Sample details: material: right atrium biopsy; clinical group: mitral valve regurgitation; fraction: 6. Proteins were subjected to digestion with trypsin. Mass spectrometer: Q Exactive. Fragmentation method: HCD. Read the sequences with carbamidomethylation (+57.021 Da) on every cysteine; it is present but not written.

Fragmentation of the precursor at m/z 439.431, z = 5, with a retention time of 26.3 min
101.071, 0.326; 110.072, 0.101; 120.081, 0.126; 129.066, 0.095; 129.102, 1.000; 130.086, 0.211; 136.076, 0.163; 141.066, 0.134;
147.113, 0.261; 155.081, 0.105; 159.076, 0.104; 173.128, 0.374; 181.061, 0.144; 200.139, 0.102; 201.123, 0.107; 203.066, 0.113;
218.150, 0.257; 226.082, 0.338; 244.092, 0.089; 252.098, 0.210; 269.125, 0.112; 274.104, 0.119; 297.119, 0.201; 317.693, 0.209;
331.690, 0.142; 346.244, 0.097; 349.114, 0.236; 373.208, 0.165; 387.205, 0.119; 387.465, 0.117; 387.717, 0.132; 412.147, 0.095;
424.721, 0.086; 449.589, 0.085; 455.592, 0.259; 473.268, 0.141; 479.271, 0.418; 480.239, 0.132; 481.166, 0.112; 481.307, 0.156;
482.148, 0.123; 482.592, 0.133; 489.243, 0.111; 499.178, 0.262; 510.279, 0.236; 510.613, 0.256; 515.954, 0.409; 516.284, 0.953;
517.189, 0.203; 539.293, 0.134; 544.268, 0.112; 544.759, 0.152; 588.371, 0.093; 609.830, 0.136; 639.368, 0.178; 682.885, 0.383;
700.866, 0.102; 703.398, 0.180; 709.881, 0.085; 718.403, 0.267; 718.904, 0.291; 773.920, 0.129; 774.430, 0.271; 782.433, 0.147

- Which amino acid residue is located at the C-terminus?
  Lysine, symbol K.

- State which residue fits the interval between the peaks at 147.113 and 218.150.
  Delta = 71.037; match: alanine (A) (residue mass 71.037).

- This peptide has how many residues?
  20 residues long.

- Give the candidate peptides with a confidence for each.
  ENADSLQASLRPHADELKAK
P(correct): 99%

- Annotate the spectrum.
  y1-H2O (129.10); y13³⁺ (479.27); y12²⁺ (682.89); b2-H2O (226.08); imm Q (101.07); y13²⁺ M+1 (718.90); y7 (774.43); y13²⁺ (718.40); b5-H2O (499.18); y1 (147.11); y12³⁺ (455.59); y2 (218.15); y1-NH3 (130.09); b5 (517.19); b3-H2O (297.12); y6 (703.40); y11²⁺ (639.37); y14²⁺ (782.43); y7²⁺ (387.72); y14-NH3²⁺ (773.92); internal ADS (274.10); y2-NH3 (201.12); y2-H2O (200.14); imm H (110.07); y3 (346.24); b4-H2O (412.15); y5 (588.37); b2 (244.09)

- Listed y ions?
  y1, y2, y3, y5, y6, y7, y11, y12, y13 and y14.

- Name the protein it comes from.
  Apolipoprotein A-IV (APOA4, P06727), residues 170 to 189.